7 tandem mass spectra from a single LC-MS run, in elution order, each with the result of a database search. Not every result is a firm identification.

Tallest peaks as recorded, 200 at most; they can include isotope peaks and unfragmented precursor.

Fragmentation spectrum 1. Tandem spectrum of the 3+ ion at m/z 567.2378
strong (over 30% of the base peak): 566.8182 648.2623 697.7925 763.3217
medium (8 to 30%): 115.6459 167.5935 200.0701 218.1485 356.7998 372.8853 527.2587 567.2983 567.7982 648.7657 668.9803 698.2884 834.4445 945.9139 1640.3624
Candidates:
* SSMVSDHANEDHGDAK | 90%
Elemental formula: C66H102N22O29S
Mass error: +0.7 ppm
Protein: (thale cress) hypothetical protein (At3g04470, A0A384KM82)
Taxon: Arabidopsis thaliana
Fragment ions:
| m/z | ion |
|---|---|
| 648.2623 | y12²⁺ |
| 697.7925 | y13²⁺ |
| 763.3217 | y14²⁺ |
| 648.7657 | y12²⁺ isotope |
| 218.1485 | y2 |
| 527.2587 | y5 |
| 698.2884 | y13²⁺ isotope |

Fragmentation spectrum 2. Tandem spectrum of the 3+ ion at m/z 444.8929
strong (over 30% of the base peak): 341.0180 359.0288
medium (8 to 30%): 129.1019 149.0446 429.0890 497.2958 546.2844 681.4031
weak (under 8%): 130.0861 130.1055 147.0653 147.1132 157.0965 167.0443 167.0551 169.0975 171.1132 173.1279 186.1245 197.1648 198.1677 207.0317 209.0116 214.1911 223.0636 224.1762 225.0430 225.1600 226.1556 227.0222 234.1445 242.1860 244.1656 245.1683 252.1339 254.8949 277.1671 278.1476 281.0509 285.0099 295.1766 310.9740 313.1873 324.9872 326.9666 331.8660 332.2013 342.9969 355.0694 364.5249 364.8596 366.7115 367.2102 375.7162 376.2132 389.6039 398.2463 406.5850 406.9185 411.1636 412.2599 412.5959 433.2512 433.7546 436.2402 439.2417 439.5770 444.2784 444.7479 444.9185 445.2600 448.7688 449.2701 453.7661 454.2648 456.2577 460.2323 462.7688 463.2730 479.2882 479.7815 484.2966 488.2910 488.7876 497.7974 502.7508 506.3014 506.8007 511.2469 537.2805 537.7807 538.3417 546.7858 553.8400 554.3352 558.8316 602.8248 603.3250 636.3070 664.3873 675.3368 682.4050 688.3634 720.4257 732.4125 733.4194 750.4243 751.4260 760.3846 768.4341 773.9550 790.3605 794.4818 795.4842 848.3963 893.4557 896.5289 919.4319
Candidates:
* NVVTSDEKPESK | 60%
Fragment ions:
| m/z | ion |
|---|---|
| 129.1019 | y1-H2O |
| 313.1873 | b3 |
| 295.1766 | b3-H2O |
| 186.1245 | a2 |
| 130.1055 | y1-H2O isotope |
| 147.1132 | y1 |
| 460.2323 | y4 |
| 919.4319 | y8 |
| 234.1445 | y2 |
| 130.0861 | y1-NH3 |

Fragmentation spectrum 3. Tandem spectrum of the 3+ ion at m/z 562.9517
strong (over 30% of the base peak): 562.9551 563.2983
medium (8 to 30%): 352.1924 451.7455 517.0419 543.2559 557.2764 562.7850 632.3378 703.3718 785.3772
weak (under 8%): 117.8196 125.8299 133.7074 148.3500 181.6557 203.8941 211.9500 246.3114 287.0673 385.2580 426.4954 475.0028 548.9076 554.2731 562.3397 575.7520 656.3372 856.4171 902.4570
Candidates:
* RQEELEAQAEEAKR | 90%
Elemental formula: C68H115N23O27
Mass error: -0.0 ppm
Fragment ions:
| m/z | ion |
|---|---|
| 562.9551 | precursor³⁺ |
| 785.3772 | b6 |
| 703.3718 | y6 |
| 557.2764 | precursor-NH3³⁺ |
| 352.1924 | y6²⁺ |
| 632.3378 | y5 |
| 451.7455 | y8²⁺ |
| 543.2559 | b4 |
| 902.4570 | y8 |
| 856.4171 | b7 |
| 656.3372 | b5 |

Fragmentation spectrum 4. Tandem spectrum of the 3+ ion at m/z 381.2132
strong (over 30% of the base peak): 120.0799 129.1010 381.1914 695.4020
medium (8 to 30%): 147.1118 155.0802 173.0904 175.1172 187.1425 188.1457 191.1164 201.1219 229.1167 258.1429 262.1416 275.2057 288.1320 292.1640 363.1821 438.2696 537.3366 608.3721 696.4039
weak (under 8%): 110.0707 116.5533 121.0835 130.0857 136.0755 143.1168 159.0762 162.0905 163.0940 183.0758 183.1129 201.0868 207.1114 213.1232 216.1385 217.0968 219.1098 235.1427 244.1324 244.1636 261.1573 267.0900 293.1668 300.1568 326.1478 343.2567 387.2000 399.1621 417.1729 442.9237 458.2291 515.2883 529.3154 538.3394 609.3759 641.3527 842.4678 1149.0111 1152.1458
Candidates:
* VEAFSAVYKK | 99%
Elemental formula: C54H84N12O15
Mass error: -0.1 ppm
Protein: Small ribosomal subunit protein eS7z (RPS7A, Q9C514)
Taxon: Arabidopsis thaliana
Fragment ions:
| m/z | ion |
|---|---|
| 120.0799 | imm F |
| 129.1010 | y1-H2O |
| 695.4020 | y6 |
| 438.2696 | y3 |
| 191.1164 | internal AF-CO |
| 292.1640 | internal YK |
| 201.1219 | a2 |
| 275.2057 | y2 |
| 608.3721 | y5 |
| 173.0904 | internal EA-CO |
| 258.1429 | internal SAV |
| 696.4039 | y6 isotope |
| 537.3366 | y4 |
| 229.1167 | b2 |
| 147.1118 | y1 |
| 136.0755 | imm Y |
| 842.4678 | y7 |
| 130.0857 | y1-NH3 |
| 201.0868 | internal EA |
| 609.3759 | y5 isotope |
| 159.0762 | internal SA |
| 121.0835 | imm F isotope |
| 538.3394 | y4 isotope |
| 183.0758 | internal EA-H2O |
| 300.1568 | b3 |
| 219.1098 | internal AF |
| 293.1668 | internal YK isotope |

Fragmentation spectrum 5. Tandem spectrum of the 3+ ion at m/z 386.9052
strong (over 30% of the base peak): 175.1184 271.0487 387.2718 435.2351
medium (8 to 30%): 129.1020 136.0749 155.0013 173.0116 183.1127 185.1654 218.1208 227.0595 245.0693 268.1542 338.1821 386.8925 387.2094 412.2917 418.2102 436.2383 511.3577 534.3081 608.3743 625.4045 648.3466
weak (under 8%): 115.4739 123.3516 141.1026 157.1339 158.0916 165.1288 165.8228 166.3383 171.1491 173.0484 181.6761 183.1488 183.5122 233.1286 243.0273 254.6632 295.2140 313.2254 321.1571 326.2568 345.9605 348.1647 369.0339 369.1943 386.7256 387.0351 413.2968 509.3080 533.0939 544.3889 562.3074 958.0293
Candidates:
* KAIVVNVPYR | 99%
Elemental formula: C54H91N15O13
Mass error: +1.5 ppm
Protein: Small ribosomal subunit protein eS7z (RPS7A, Q9C514)
Taxon: Arabidopsis thaliana
Fragment ions:
| m/z | ion |
|---|---|
| 435.2351 | y3 |
| 175.1184 | y1 |
| 412.2917 | b4 |
| 338.1821 | y2 |
| 436.2383 | y3 isotope |
| 625.4045 | b6 |
| 218.1208 | y3²⁺ |
| 511.3577 | b5 |
| 608.3743 | b6-NH3 |
| 648.3466 | y5 |
| 418.2102 | y3-NH3 |
| 534.3081 | y4 |
| 183.1127 | b2-NH3 |
| 136.0749 | imm Y |
| 295.2140 | b3-H2O |
| 321.1571 | y2-NH3 |
| 313.2254 | b3 |
| 413.2968 | b4 isotope |
| 158.0916 | y1-NH3 |

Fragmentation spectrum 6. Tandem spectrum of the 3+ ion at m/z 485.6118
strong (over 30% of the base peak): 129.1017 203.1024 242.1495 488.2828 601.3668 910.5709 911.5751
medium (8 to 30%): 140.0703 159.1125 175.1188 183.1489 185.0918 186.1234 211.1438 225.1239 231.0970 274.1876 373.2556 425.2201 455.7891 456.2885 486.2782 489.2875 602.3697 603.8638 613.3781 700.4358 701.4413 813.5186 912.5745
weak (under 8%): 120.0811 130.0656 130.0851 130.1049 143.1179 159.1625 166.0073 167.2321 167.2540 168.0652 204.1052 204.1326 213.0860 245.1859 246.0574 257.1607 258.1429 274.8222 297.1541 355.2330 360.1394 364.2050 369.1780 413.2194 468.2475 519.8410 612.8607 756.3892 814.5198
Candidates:
* TEEGKPLVLDVVR | 99%
Elemental formula: C64H111N17O21
Mass error: -0.3 ppm
Fragment ions:
| m/z | ion |
|---|---|
| 910.5709 | y8 |
| 601.3668 | y5 |
| 911.5751 | y8 isotope |
| 203.1024 | a2 |
| 488.2828 | y4 |
| 700.4358 | y6 |
| 231.0970 | b2 |
| 373.2556 | y3 |
| 602.3697 | y5 isotope |
| 186.1234 | internal GK |
| 603.8638 | y11-H2O²⁺ |
| 912.5745 | y8 2nd isotope |
| 175.1188 | y1 |
| 183.1489 | internal PL-CO |
| 813.5186 | y7 |
| 701.4413 | y6 isotope |
| 455.7891 | y8²⁺ |
| 489.2875 | y4 isotope |
| 456.2885 | y8²⁺ isotope |
| 211.1438 | internal PL |
| 274.1876 | y2 |
| 257.1607 | y2-NH3 |
| 204.1052 | a2 isotope |
| 213.0860 | b2-H2O |
| 360.1394 | b3 |
| 814.5198 | y7 isotope |
| 519.8410 | y9²⁺ |

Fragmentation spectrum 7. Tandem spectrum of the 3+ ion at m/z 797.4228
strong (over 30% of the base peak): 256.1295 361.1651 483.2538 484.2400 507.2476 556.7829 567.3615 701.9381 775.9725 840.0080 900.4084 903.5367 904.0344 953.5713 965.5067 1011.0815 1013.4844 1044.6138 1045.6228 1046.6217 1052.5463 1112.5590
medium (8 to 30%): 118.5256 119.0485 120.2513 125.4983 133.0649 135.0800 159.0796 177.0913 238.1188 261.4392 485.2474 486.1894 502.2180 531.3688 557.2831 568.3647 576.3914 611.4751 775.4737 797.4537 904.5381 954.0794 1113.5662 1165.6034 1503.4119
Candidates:
* RAEDAELDLVILSPDADPPVVR | 90%
Elemental formula: C104H172N28O36
Mass error: -1.0 ppm
Fragment ions:
| m/z | ion |
|---|---|
| 567.3615 | y5 |
| 1112.5590 | b10 |
| 965.5067 | y9 |
| 900.4084 | b8 |
| 1013.4844 | b9 |
| 556.7829 | b10²⁺ |
| 507.2476 | b9²⁺ |
| 1052.5463 | y10 |
| 483.2538 | y9²⁺ |
| 1113.5662 | b10 isotope |
| 568.3647 | y5 isotope |
| 1165.6034 | y11 |
| 557.2831 | b10²⁺ isotope |

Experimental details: Taxonomy: Arabidopsis thaliana. Experimental condition: material: leaf; extract: anti-GFP immunoprecipitate, on-bead tryptic digest. Enzymatic digestion was performed using trypsin. Acquisition instrument: LTQ Orbitrap.